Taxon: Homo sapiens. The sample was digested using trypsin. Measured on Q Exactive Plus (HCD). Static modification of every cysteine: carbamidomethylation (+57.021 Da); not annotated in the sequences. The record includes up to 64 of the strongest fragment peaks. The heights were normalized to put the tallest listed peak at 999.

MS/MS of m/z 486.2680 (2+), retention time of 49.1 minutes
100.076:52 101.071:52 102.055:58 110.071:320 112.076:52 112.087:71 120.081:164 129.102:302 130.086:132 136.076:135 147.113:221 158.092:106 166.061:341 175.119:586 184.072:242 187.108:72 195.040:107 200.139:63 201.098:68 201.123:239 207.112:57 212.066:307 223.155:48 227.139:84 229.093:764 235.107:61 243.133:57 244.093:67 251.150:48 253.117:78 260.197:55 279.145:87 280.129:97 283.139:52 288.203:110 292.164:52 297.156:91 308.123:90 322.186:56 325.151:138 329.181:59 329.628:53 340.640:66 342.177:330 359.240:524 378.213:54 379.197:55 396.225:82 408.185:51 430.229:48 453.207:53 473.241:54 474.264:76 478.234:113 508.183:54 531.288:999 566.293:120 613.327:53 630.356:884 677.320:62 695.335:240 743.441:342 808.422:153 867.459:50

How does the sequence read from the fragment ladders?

Converting the precursor at m/z 486.2680 (2+) to neutral mass gives 970.521 Da.

Series: y; read from: C-terminus; start: water plus a proton (19.018):
y1 175.119: +156.101 = R
y2 288.203: +113.084 = L/I
y3 359.240: +71.037 = A
y4 474.264: +115.024 = D
y5 531.288: +57.024 = G
y6 630.356: +99.068 = V
y7 743.441: +113.085 = L/I
Remainder from the last y ion to MH+: 228.09 = possibly M + P, or N + N

Reading the b ions from the N-terminus, with a proton (1.007) as the start:
b2 229.093: +228.086 = possibly M + P, or N + N
b3 342.177: +113.084 = L/I

These singly charged ions give only part of the sequence: <228.086>LVGDALR. Leu and Ile weigh the same, so both are written L.

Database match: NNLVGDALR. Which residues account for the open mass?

228.086: NN, 228.086 by calculation
Peptide mass: 970.520 Da (calculated).

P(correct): 99%
Explained peaks: 112.09 (Imm-R-NH3), 158.09 (y_1-NH3), 175.12 (y_1), 201.10 (a_2), 212.07 (b_2-NH3), 229.09 (b_2), 244.09 (internal GDA), 288.20 (y_2), 325.15 (b_3-NH3), 342.18 (b_3), 359.24 (y_3), 474.26 (y_4), 531.29 (y_5), 613.33 (y_6-NH3), 630.36 (y_6), 743.44 (y_7)